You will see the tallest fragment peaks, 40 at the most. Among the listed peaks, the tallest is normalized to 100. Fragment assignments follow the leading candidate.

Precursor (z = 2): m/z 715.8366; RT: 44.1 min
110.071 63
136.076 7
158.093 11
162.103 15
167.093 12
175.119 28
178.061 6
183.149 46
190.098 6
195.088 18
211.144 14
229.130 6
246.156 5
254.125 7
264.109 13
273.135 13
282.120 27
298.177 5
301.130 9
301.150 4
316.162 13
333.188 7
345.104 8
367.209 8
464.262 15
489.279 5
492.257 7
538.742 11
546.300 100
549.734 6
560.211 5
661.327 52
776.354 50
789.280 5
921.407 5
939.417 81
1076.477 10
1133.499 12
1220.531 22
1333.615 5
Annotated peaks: H immonium 110.071, Y immonium 136.076, y1-NH3 158.093, int GH-CO 167.093, y1 175.119, a2 183.149, int GH 195.088, b2 211.144, y2-NH3 229.130, y2 246.156, int SGH-H2O 264.109, int HY-CO 273.135, int SGH 282.120, b3 298.177, int HY 301.130, int GGVS 301.150, y3-NH3 316.162, y3 333.188, int DDGG 345.104, a5 464.262, y5 489.279, b5 492.257, y10^2+ 538.742, y6 546.300, y7 661.327, y8 776.354, y9-H2O 921.407, y9 939.417, y10 1076.477, y11 1133.499, y12 1220.531, y13 1333.615
Best candidate: PLSGHYDDGGVSAR - firm
Modified residues: none
Precursor mass error: +0.0 ppm
Backbone bonds with an ion: 12 of 13
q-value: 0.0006

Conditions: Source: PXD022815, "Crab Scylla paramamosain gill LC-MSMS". Material from Scylla paramamosain was analysed. The peptides result from digestion with trypsin. Fragmentation was carried out by HCD, with Orbitrap Fusion Lumos as the instrument.